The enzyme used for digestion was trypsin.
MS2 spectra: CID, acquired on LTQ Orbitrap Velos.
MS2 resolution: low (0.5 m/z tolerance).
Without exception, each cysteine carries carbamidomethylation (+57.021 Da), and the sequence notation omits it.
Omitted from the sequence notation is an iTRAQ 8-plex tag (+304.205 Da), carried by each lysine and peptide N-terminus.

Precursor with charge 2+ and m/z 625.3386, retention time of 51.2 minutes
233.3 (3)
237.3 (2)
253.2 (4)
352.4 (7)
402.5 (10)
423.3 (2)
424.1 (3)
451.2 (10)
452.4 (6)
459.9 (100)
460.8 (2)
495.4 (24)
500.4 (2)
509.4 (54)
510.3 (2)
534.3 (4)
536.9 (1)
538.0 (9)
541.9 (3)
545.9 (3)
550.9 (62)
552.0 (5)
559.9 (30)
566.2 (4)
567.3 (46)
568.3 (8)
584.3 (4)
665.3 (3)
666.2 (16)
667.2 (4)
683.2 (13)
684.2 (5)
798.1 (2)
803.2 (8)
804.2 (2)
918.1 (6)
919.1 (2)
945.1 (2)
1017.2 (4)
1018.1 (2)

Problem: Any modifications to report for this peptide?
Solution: Modifications to report: none.

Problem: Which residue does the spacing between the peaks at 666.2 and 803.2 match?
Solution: Here the gap is 137.0, a match for histidine (H) with its residue mass of 137.1.

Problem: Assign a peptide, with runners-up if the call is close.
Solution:
1. FDVHDVTL	0.99

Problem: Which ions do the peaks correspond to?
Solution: 402.5 (b4(2+)), 424.1 (a1), 459.9 (b5(2+)), 509.4 (b6(2+)), 559.9 (b7(2+)), 566.2 (y5-H2O), 567.3 (b2), 568.3 (b2 iso1), 584.3 (y5), 665.3 (y6-H2O), 666.2 (b3), 667.2 (b3 iso1), 683.2 (y6), 684.2 (y6 iso1), 803.2 (b4), 804.2 (b4 iso1), 918.1 (b5), 919.1 (b5 iso1)

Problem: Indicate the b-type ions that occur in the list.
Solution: b2, b3, b4, b5, b6 and b7.

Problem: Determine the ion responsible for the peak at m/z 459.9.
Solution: The ion at m/z 459.9 is b5(2+), corresponding to the first 5 residues (FDVHD), charge 2+.

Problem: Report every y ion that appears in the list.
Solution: y5 and y6.